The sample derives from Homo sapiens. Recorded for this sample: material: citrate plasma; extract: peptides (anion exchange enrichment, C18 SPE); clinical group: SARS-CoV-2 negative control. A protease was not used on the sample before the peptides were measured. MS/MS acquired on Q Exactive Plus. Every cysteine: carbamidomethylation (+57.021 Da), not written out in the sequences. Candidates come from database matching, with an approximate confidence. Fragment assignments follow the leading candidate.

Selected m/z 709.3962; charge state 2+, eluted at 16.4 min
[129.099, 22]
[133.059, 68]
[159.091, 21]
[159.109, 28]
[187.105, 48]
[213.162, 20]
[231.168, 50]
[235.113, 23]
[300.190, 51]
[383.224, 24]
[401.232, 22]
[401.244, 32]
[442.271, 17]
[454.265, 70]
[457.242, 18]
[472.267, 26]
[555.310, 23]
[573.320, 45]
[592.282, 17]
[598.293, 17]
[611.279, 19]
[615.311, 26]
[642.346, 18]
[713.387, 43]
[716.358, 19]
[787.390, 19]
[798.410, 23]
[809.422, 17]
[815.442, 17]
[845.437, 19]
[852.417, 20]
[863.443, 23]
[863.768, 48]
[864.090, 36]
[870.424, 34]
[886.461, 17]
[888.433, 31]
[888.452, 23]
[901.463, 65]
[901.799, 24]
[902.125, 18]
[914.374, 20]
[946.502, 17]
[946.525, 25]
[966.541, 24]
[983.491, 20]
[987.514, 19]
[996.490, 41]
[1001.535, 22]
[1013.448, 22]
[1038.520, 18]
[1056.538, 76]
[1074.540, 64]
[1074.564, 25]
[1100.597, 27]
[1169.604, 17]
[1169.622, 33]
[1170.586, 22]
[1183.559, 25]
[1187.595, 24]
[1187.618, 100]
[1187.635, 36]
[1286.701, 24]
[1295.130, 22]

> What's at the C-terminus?
It is leucine or isoleucine (L/I).

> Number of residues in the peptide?
Its length is 14 residues.

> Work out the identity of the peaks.
1056.538 b11-H2O, 454.265 b5-H2O, 1074.540 b11, 300.190 b3, 231.168 y2, 187.105 b2, 573.320 b6, 713.387 b8-H2O, 1187.635 b12, 1169.622 b12-H2O, 401.244 b4, 1100.597 y11-H2O, 946.525 y9, 1286.701 b13, 383.224 b4-H2O, 555.310 b6-H2O, 1170.586 b12-NH3, 213.162 y2-H2O, 845.437 b9, 642.346 b7-H2O, 457.242 internal NTQL, 946.502 b10

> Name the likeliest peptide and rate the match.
{"SVITATSANTQLVL": 0.99}